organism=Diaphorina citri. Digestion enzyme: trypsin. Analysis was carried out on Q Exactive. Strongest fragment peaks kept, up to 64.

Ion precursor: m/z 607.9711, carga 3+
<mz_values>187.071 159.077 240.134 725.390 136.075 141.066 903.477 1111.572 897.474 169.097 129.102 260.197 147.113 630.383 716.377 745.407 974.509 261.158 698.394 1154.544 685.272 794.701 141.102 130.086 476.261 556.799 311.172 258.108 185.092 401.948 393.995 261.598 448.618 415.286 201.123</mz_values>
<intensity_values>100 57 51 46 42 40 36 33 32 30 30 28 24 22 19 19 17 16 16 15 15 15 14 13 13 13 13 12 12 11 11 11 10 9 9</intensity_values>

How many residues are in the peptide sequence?
19 amino acid residues.

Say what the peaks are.
147.113 is y1 +K, 260.197 is y2 +I, 630.383 is y6, 745.407 is y7 +N(deam), 903.477 is y9 +TG, 974.509 is y10 +A, 1111.572 is y11 +H, 725.390 is y15++, 187.071 is b2 +GE, 258.108 is b3 +A, 129.102 is y1-H2O, 130.086 is y1-NH3, 716.377 is y15-H2O++, 159.077 is a2, 141.102 is int. PA-CO, 169.097 is int. PA, 240.134 is int. PAA, 476.261 is int. PAAVH

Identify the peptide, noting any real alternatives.
GEADPAAVHATGN(deam)GLAEIK
Confidence in the match: 98%

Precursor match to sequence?
Theoretical m/z = 607.9708, thus error = +0.6 ppm.

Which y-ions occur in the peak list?
y1, y2, y6, y7, y9, y10, y11 and y15.

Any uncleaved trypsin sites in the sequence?
No.